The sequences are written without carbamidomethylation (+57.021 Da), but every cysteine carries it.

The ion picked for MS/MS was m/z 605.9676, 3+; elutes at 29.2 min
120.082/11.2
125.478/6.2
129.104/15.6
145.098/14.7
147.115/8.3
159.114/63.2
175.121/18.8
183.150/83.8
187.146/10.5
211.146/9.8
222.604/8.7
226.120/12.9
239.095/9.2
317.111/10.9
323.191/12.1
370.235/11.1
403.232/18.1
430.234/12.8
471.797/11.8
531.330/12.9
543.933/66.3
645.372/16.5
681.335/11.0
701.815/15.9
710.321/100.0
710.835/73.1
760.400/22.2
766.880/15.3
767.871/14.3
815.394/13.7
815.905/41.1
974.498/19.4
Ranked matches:
1) SVPISNDEDVDNKVER, 0.99
Modified residues: none
Chemical formula: C74H122N22O31
Precursor error: +9.0 ppm
Bond coverage: 10 of 15
Taxon: Homo sapiens
Fragment assignments: 159.114 = a2, 175.121 = y1, 183.150 = int PI-CO, 211.146 = int PI, 317.111 = int SND, 323.191 = y5²⁺, 403.232 = y3, 430.234 = y7²⁺, 531.330 = y4, 543.933 = y14³⁺, 645.372 = y5, 701.815 = y12-NH3²⁺, 710.321 = y12²⁺, 760.400 = y6, 766.880 = y13²⁺, 815.394 = y14²⁺, 974.498 = y8

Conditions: The sample was obtained from Homo sapiens. The fragmentation method was HCD.